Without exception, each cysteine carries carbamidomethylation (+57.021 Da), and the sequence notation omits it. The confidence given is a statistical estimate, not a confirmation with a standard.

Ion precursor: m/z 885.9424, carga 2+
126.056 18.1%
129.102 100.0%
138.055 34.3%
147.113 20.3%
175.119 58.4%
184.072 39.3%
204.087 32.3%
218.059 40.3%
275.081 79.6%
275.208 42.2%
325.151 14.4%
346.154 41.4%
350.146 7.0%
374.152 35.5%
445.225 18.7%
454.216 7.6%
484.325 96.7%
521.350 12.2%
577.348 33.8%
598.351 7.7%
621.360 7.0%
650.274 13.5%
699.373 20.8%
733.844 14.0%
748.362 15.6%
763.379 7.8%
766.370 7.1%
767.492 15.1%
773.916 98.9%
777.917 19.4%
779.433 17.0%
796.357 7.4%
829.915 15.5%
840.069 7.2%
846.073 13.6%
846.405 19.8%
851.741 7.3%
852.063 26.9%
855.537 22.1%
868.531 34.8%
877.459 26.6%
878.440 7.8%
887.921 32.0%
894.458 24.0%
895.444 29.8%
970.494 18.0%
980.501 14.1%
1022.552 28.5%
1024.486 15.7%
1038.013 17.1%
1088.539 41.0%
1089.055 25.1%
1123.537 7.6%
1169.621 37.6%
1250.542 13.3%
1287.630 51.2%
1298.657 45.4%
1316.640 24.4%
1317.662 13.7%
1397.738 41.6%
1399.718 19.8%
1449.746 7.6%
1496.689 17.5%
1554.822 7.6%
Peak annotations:
- y1 +K, 147.113
- y2 +K, 275.208
- y4 +FV, 521.350
- y6 +EE, 779.433
- y7 +D, 894.458
- y8 +K, 1022.552
- y9 +F, 1169.621
- y10 +E, 1298.657
- y11 +V, 1397.738
- y11^2, 699.373
- b2 +GC, 218.059
- b3 +G, 275.081
- b4 +V, 374.152
- b11, 1250.542
- b13 +FV, 1496.689
- y1-18, 129.102
- a4, 346.154
Top candidate: GCGVVEFKDEEFVKK
Confidence in the match: very strong, 99%
Runners-up: none found
PTMs: only the fixed ones
Theoretical neutral mass: 1769.8658 Da
Bonds covered: 11 of 14
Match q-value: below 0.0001
Source protein: Myelin expression factor 2 (MYEF2, Q9P2K5)
Location: 142-156
Neutral mass: 1769.870 Da

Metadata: The material is from Homo sapiens. Conditions of this sample: strain: HEK293T; material: cells; treatment: paclitaxel (mitotic arrest); time: mitosis; medium: DMEM with 10% fetal bovine serum; extract: anti-FLAG immunoprecipitation, in-gel digest. Digested with trypsin. Run on Q Exactive HF, fragmented with HCD.